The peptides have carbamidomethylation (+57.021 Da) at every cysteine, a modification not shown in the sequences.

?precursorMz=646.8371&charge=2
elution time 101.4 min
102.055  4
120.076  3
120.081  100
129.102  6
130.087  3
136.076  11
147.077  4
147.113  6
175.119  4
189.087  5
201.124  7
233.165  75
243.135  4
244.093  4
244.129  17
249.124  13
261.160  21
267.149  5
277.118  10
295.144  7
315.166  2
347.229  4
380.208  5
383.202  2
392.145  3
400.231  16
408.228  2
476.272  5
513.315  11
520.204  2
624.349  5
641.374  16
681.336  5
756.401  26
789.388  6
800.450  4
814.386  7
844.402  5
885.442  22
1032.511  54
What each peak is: 147.077 = y1 +Q; 244.129 = y2 +P; 400.231 = y3 +R; 513.315 = y4 +I; 641.374 = y5 +Q; 756.401 = y6 +D; 885.442 = y7 +E; 1032.511 = y8 +F; 261.160 = b2 +FI; 408.228 = b3 +F; 383.202 = y3-17; 624.349 = y5-17; 233.165 = a2; 244.093 = int. DQ; 249.124 = int. FE-28; 277.118 = int. FE; 392.145 = int. FED; 520.204 = int. FEDQ; 102.055 = imm E; 120.081 = imm F
What it could be:
  FIFEDQIRPQ [almost certain]
Mods: none; Chemical formula: C60H89N15O17; Error: +2.8 ppm; Explained intensity: 80%; Bond coverage: 8 of 9; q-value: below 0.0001; Organism: Homo sapiens; Measured neutral mass: 1291.660 Da; Cleavage: one end was not made by the enzyme

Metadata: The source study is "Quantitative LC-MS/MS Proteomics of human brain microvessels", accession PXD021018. Species: Homo sapiens. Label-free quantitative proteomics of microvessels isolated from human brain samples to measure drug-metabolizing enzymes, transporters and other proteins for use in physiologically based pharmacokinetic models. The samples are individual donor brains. Brain microvessel protein solubilised with sodium deoxycholate, FASP digestion with Lys-C and trypsin, C18 desalting; 180 min reversed-phase gradient on UltiMate 3000 nanoLC coupled to Q Exactive HF, positive mode data-dependent acquisition. Recorded for this sample: material: brain microvessels; extract: tryptic peptides (FASP). For digestion, trypsin was used. The fragmentation method was HCD, and the measurements were made on Q Exactive HF.